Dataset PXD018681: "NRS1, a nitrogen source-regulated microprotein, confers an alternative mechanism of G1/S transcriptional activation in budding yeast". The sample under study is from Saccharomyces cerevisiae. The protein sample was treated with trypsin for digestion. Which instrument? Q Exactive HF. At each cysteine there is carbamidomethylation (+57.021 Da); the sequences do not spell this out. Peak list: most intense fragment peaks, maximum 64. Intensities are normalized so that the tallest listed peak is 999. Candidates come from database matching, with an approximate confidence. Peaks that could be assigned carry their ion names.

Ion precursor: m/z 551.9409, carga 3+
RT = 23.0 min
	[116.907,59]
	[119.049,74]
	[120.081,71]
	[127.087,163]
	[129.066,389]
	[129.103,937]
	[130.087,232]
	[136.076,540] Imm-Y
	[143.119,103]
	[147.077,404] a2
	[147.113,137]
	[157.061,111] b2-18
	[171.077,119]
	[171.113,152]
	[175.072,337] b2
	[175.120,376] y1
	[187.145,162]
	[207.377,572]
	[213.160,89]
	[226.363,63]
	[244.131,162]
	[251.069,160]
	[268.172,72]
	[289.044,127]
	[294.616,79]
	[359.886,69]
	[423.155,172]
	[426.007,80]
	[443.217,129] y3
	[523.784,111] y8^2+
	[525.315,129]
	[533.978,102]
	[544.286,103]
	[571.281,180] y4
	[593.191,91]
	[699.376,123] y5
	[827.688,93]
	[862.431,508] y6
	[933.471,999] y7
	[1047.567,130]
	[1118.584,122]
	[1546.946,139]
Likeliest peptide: SSSSTSALAYKQMHR
Probability correct: 0.99
Not ruled out: none
Modifications: none | Chemical formula: C68H112N22O24S | Error: +4.1 ppm | Matched intensity: 43% | Protein match: Acetolactate synthase small subunit, mitochondrial (ILV6, P25605) | Precursor neutral mass: 1652.801 Da | Cleavage: one end was not made by the enzyme | Residues the ladder does not order: S3-A7, M13-H14